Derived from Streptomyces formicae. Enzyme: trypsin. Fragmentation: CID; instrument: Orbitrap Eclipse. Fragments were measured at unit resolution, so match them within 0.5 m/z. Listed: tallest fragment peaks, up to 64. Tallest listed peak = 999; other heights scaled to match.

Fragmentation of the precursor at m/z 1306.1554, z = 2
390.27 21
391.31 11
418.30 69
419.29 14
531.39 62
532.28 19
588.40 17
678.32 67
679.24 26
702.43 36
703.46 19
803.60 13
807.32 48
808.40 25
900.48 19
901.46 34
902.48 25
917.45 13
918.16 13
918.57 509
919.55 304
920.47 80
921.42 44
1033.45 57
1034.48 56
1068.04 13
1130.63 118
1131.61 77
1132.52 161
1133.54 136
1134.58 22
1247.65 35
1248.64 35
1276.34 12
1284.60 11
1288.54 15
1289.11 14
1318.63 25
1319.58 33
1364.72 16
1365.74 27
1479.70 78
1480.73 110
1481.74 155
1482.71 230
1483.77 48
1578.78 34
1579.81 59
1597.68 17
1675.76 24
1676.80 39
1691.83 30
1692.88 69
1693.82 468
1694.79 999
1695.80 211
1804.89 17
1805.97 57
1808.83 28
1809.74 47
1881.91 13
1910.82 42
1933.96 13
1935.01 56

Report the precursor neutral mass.
The expression (m/z − 1.00728) × 2 evaluates to 2610.296 Da.

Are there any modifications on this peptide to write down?
Modified: yes (a TMTpro tag on the N-terminus).

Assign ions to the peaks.
y6 = 678.32, y7 = 807.32, y8 = 920.47, y9 = 1033.45, y10 = 1132.52, y11 = 1247.65, y12 = 1318.63, y13 = 1481.74, y15 = 1693.82, y16 = 1808.83, b1 = 418.30, b2 = 531.39, b3 = 588.40, b4 = 702.43, b6 = 918.57, b8 = 1130.63, b10 = 1364.72, b11 = 1479.70, b13 = 1691.83, b14 = 1804.89, b15 = 1933.96, y14-17 = 1579.81, y15-18 = 1675.76, y15-17 = 1676.80, b6-18 = 900.48, b6-17 = 901.46, a1 = 390.27, b1 iso1 = 419.29, b2 iso1 = 532.28, y6 iso1 = 679.24, b4 iso1 = 703.46, y7 iso1 = 808.40, b6 iso1 = 919.55, y8 iso1 = 921.42, b8 iso1 = 1131.61, y10 iso1 = 1133.54

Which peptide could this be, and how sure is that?
(+304.21)-IIGNTDPDYADVLLESAESER (prob. 0.99)